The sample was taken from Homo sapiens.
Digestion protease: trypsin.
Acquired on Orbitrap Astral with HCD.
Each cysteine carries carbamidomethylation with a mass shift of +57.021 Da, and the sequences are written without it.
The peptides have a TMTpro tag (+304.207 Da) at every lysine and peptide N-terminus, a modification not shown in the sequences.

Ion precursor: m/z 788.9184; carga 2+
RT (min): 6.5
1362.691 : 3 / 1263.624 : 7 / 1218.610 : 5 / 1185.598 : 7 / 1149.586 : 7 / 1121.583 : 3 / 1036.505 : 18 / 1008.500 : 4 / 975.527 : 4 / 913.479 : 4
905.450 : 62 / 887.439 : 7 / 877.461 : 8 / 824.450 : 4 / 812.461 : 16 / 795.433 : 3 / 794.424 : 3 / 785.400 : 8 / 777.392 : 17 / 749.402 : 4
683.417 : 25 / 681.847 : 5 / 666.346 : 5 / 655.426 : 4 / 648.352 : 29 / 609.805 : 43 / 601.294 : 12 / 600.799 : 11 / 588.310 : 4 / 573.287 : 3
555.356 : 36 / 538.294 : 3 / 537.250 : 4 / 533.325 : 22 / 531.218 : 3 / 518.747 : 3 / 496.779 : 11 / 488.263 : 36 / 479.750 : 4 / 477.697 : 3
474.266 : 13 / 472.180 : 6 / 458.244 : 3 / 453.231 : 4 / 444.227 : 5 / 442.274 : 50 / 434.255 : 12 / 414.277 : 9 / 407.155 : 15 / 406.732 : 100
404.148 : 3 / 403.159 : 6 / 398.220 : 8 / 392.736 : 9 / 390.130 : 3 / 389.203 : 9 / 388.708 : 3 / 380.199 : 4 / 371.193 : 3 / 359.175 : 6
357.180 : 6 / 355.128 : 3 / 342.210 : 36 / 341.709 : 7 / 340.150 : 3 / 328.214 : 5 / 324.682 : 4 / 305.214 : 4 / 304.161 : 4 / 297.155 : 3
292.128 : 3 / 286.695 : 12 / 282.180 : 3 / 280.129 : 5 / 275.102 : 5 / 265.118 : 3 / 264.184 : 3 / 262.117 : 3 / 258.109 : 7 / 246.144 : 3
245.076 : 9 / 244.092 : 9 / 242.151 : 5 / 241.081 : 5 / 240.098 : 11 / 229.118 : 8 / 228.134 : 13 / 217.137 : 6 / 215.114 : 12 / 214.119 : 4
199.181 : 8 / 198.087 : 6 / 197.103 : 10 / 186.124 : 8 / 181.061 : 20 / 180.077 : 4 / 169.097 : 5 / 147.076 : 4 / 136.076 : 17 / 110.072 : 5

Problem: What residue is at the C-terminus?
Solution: N = asparagine.

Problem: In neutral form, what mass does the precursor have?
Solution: Computed: 1575.822 Da. Method: (m/z − 1.00728) × 2.

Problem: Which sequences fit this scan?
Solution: HLQEYQDLLN, almost certain, 99%

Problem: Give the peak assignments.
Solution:
ion	m/z
y2 +LN	246.14
b1 +H	442.27
b2 +L	555.36
b3 +Q	683.42
b4 +E	812.46
b5 +Y	975.53
b5²⁺	488.26
b7 +QD	1218.61
b7²⁺	609.81
b8²⁺ +L	666.35
y2-H2O	228.13
y2-NH3	229.12
b4-NH3	795.43
b5-NH3²⁺	479.75
b7-H2O²⁺	600.80
b7-NH3²⁺	601.29
a1	414.28
a3	655.43
LQE internal	371.19
YQD internal	407.16
immonium H	110.07
immonium Y	136.08
intact tag	305.21